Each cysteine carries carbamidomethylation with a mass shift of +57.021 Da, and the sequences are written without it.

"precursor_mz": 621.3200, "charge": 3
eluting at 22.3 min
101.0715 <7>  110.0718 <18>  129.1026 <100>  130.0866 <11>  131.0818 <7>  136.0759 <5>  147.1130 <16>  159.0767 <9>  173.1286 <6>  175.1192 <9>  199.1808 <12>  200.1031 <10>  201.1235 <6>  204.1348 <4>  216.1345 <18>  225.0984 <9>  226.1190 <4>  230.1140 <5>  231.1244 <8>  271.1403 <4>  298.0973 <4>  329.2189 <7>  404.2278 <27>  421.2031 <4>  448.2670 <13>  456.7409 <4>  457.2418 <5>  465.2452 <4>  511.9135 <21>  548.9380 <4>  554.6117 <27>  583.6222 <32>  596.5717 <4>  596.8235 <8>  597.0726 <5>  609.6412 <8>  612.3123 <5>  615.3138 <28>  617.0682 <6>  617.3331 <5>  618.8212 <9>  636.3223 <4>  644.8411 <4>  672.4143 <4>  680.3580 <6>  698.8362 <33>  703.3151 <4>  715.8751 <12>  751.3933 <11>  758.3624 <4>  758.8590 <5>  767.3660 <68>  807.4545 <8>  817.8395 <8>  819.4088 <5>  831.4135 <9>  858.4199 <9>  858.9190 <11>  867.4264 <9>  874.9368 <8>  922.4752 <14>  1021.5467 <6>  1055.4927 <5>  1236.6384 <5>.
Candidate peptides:
1. LSKHCSQVDSVRGFGGK, 90%
PTMs: only the fixed ones | Molecular formula: C78H128N26O25S | Intensity explained: 74% | Backbone bonds with an ion: 12 of 16 | Order not fixed by the main ion series: S6-Q7, S10-R12, G13-F14
Matched peaks: 147.1130 [y1]; 204.1348 [y2]; 131.0818 [y3^2]; 465.2452 [y5]; 807.4545 [y8]; 404.2278 [y8^2]; 922.4752 [y9]; 1021.5467 [y10]; 1236.6384 [y12]; 618.8212 [y12^2]; 698.8362 [y13^2]; 767.3660 [y14^2]; 511.9135 [y14^3]; 831.4135 [y15^2]; 554.6117 [y15^3]; 874.9368 [y16^2]; 583.6222 [y16^3]; 201.1235 [b2]; 329.2189 [b3]; 421.2031 [b7^2]; 1055.4927 [b9]; 858.4199 [b16^2]; 129.1026 [y1-H2O]; 130.0866 [y1-NH3]; 758.3624 [y14-H2O^2]; 758.8590 [y14-NH3^2]; 448.2670 [b4-H2O]; 173.1286 [a2]; 615.3138 [prec-H2O^3]; 216.1345 [int. SK]; 298.0973 [int. HC]; 101.0715 [immonium Q]; 110.0718 [immonium H]; 858.9190 [b16^2 iso1]

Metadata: Species sampled: Homo sapiens. Enzyme: trypsin. How were the ions fragmented? By HCD.